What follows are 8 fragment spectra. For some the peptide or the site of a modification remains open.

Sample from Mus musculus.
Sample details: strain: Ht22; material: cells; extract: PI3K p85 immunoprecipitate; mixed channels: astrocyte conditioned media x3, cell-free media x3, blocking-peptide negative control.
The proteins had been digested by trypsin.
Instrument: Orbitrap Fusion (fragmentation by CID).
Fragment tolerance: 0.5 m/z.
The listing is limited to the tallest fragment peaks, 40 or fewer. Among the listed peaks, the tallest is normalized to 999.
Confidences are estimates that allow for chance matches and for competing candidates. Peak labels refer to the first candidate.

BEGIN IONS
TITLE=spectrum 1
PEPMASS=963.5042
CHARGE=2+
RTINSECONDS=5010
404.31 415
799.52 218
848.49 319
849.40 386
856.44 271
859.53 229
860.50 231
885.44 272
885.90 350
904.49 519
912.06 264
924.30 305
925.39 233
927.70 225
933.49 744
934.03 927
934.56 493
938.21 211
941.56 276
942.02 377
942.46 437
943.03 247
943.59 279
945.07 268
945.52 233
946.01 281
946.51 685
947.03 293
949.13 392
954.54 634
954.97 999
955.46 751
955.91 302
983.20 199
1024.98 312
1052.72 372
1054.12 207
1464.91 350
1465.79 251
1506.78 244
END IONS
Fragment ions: 404.31 (b1) | 799.52 (b4) | 856.44 (b5) | 859.53 (y7-NH3) | 954.54 (precursor-H2O^2) | 1464.91 (b10) | 1465.79 (b10 isotope)
Ranked matches:
1. [iTRAQ8plex]-VYTMGPPREELSSR (0.90)

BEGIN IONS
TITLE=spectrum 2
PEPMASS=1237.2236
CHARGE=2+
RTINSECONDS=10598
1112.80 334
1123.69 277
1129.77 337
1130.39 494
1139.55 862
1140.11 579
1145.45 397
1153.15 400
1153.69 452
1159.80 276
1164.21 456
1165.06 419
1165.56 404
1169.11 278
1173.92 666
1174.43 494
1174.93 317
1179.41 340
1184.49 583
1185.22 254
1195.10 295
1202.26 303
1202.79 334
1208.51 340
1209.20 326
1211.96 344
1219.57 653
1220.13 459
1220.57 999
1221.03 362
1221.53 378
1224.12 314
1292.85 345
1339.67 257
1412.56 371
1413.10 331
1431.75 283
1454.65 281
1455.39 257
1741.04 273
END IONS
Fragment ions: no assignments
Ranked matches:
1. [iTRAQ8plex]-LEDVAQLQALLQIWPK[iTRAQ8plex] (0.60)

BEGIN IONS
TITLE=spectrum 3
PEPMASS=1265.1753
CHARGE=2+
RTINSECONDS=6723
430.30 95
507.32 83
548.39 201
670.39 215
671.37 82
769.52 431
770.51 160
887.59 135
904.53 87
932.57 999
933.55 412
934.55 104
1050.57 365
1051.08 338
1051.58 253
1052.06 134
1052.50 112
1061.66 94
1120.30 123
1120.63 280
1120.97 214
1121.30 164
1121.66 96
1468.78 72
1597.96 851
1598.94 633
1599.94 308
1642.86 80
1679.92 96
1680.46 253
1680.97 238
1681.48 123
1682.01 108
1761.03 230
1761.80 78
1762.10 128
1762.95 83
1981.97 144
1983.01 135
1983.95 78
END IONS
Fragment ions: 507.32 (b2) | 548.39 (y2) | 670.39 (b3) | 671.37 (b3 isotope) | 769.52 (b4) | 770.51 (b4 isotope) | 887.59 (y5) | 904.53 (a5) | 932.57 (b5) | 933.55 (b5 isotope) | 1061.66 (y7) | 1468.78 (b10) | 1597.96 (y12) | 1598.94 (y12 isotope) | 1642.86 (b12) | 1761.03 (y13) | 1981.97 (b15) | 1983.01 (b15 isotope)
Ranked matches:
1. [iTRAQ8plex]-AMYVYPPNVESSPELPK[iTRAQ8plex] (0.90)

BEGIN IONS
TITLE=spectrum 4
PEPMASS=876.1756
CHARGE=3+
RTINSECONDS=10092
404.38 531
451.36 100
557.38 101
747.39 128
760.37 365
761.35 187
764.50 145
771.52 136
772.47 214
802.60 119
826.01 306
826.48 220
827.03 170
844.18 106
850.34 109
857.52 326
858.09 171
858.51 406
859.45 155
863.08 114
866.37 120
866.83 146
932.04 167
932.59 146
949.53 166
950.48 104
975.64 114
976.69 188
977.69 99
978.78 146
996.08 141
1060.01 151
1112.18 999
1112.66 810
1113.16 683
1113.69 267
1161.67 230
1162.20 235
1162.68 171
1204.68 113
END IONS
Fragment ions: 404.38 (b1) | 451.36 (y1) | 557.38 (y7^2) | 747.39 (y4-NH3) | 764.50 (y4) | 826.01 (b11^2) | 932.04 (b13^2) | 975.64 (b6) | 976.69 (y6) | 977.69 (y6 isotope) | 996.08 (b14^2) | 1060.01 (b15^2) | 1112.18 (y16^2)
Ranked matches:
1. [iTRAQ8plex]-VPFILTYDFIHVIQQGK[iTRAQ8plex] (0.99)

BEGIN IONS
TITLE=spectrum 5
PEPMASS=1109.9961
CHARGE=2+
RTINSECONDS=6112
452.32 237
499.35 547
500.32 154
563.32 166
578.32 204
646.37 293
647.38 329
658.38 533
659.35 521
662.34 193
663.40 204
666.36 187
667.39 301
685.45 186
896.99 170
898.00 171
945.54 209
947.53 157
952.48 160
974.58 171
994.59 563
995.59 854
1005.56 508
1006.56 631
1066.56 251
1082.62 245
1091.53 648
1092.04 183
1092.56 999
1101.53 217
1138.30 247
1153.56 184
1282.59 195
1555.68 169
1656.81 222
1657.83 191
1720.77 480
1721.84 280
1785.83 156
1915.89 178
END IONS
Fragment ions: 499.35 (y5) | 500.32 (y5 isotope) | 563.32 (b2) | 646.37 (b3-H2O) | 1066.56 (b7) | 1153.56 (y10) | 1282.59 (y11) | 1555.68 (y14) | 1656.81 (y15) | 1657.83 (y15 isotope) | 1720.77 (b12) | 1721.84 (b12 isotope) | 1785.83 (y16)
Ranked matches:
1. [iTRAQ8plex]-EETGSEEYMNMDLGPGR (0.90)

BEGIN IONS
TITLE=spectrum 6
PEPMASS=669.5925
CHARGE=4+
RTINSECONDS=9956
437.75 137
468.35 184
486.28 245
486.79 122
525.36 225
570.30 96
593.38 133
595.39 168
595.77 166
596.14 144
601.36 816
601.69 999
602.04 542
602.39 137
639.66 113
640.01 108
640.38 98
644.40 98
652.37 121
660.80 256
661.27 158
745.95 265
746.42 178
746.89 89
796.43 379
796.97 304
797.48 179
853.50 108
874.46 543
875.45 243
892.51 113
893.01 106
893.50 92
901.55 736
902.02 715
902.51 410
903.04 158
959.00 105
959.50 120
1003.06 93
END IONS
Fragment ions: 468.35 (b1) | 525.36 (b2) | 601.69 (y15^3) | 640.01 (y16^3) | 644.40 (a3) | 745.95 (y12^2) | 796.43 (y13^2) | 874.46 (b5) | 875.45 (b5 isotope) | 901.55 (y15^2) | 959.00 (y16^2)
Ranked matches:
1. [iTRAQ8plex]-YGFSDPLTFNSVVELINHYR (0.90)

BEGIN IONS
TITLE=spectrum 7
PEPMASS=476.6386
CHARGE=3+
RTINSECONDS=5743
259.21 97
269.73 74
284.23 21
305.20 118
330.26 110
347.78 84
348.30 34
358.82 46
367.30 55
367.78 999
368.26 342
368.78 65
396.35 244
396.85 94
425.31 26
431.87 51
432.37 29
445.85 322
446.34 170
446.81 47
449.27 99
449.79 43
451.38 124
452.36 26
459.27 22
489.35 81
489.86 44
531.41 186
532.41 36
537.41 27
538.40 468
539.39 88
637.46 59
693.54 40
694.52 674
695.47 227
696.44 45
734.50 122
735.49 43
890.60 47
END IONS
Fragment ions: 269.73 (y2^2) | 347.78 (b3^2) | 358.82 (y4-H2O^2) | 367.78 (y4^2) | 396.35 (b4^2) | 445.85 (b5^2) | 449.27 (y5^2) | 451.38 (y1) | 452.36 (y1 isotope) | 489.35 (b6^2) | 531.41 (b2) | 532.41 (b2 isotope) | 538.40 (y2) | 539.39 (y2 isotope) | 637.46 (y3) | 694.52 (b3) | 695.47 (b3 isotope) | 734.50 (y4) | 735.49 (y4 isotope) | 890.60 (b5)
Ranked matches:
1. [iTRAQ8plex]-LLYPVSK[iTRAQ8plex] (0.99)

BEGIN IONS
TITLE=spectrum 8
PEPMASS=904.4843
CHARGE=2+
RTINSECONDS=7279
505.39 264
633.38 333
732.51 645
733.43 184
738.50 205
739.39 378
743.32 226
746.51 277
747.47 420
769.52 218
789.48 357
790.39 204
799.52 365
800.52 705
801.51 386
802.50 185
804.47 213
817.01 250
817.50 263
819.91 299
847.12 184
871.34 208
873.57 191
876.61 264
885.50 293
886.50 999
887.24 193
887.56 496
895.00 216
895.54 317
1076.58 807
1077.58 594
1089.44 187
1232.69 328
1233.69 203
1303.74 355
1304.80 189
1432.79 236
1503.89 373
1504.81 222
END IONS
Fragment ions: 505.39 (b2) | 633.38 (b4) | 732.51 (b5) | 733.43 (b5 isotope) | 895.54 (precursor-H2O^2) | 1076.58 (y9) | 1077.58 (y9 isotope) | 1232.69 (y11) | 1303.74 (y12) | 1304.80 (y12 isotope) | 1432.79 (y13)
Ranked matches:
1. [iTRAQ8plex]-AEAGVPAEFGIWTR (0.90)